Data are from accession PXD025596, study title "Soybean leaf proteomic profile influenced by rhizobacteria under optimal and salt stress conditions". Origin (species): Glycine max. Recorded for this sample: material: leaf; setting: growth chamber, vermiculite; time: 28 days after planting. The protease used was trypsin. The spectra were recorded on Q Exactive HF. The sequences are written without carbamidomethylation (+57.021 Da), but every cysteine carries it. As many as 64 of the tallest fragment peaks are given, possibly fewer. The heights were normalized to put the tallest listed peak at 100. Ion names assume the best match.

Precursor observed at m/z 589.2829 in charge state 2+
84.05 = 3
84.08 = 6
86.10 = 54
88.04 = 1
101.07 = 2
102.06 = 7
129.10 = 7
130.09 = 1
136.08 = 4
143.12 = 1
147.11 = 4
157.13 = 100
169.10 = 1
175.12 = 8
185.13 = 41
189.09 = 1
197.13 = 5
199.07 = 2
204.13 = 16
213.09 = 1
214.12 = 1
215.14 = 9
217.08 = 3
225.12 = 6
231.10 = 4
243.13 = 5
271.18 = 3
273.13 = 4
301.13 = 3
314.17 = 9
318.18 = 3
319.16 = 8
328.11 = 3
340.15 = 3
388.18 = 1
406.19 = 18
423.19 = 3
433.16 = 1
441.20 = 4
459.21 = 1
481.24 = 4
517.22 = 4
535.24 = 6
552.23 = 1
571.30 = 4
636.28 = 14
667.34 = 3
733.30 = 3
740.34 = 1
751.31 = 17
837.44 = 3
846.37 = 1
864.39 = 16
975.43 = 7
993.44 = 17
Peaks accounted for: y1 +K (147.11), y2 +G (204.13), y3 +D (319.16), y4 +S (406.19), y5 +E (535.24), y6 +T (636.28), y7 +D (751.31), y8 +L (864.39), y9 +E (993.44), b2 +AI (185.13), b3 +E (314.17), y1-H2O (129.10), y1-NH3 (130.09), y4-H2O (388.18), y5-H2O (517.22), y7-H2O (733.30), y9-H2O (975.43), a2 (157.13), internal-DT-CO (189.09), internal-DT-H2O (199.07), internal-TE-H2O (213.09), internal-IE-CO (215.14), internal-DT (217.08), internal-IE-H2O (225.12), internal-TE (231.10), internal-IE (243.13), internal-DTES (433.16), internal-ELDT (459.21), E-H2O immonium (84.05), K-NH3 immonium (84.08), L/I immonium (86.10), D immonium (88.04), E immonium (102.06)
Peptide: AIELDTESDGK [99%]
Elemental formula: C48H80N12O22
Precursor error: +0.2 ppm
Intensity explained: 85%
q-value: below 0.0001
Order taken from the database: A1-I2